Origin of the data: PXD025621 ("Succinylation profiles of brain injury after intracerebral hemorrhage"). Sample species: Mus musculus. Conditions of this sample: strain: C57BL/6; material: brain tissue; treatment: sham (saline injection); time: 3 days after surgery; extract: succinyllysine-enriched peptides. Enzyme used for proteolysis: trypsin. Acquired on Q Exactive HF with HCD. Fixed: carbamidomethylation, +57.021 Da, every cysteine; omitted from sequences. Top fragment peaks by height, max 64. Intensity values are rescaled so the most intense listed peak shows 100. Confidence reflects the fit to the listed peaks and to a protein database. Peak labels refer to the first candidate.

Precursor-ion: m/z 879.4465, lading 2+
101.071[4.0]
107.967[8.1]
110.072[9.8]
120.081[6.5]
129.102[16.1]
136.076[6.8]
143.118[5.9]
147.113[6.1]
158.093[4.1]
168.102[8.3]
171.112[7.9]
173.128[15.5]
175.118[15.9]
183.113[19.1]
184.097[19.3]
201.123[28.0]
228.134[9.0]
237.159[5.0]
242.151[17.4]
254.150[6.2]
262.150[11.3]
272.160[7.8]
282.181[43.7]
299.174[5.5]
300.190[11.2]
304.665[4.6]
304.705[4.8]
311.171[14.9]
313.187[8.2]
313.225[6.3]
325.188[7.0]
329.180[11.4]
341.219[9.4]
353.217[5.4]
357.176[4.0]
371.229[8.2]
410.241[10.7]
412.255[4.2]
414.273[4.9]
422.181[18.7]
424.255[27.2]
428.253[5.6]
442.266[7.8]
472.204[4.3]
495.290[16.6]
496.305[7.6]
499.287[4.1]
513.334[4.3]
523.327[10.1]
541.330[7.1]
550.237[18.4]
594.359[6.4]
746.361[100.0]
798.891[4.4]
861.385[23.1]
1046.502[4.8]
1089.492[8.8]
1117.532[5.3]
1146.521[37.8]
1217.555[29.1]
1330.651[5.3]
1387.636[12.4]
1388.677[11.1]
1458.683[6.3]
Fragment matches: 175.118 y1 +R | 262.150 y2 +S | 422.181 y3 +C | 550.237 y4 +Q | 746.361 y6 +PV | 861.385 y7 +D | 1089.492 y8 +K[Succinyl] | 1146.521 y9 +G | 1217.555 y10 +A | 1330.651 y11 +L | 1458.683 y13 +AG | 201.123 b2 +VT | 300.190 b3 +V | 371.229 b4 +A | 428.253 b5 +G | 541.330 b6 +L | 158.093 y1-17 | 183.113 b2-18 | 282.181 b3-18 | 353.217 b4-18 | 410.241 b5-18 | 523.327 b6-18 | 594.359 b7-18 | 173.128 a2 | 513.334 a6 | 143.118 VA-28 internal | 171.112 VA internal | 228.134 VQ internal | 242.151 AGL internal | 254.150 TVA-18 internal | 272.160 TVA internal | 313.187 AGLA internal | 325.188 PVQ internal | 329.180 TVAG internal | 341.219 VAGL internal | 357.176 AGK[Succinyl] internal | 472.204 AGK[Succinyl]D internal | 101.071 imm. Q
Peptide call: VTVAGLAGK[Succinyl]DPVQCSR
How sure: almost certain
Modified residues: succinylation on K9
Formula: C73H124N22O26S
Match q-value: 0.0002
Protein match: Parkinson disease protein 7 homolog (Park7, Q99LX0)
Observed mass: 1756.878 Da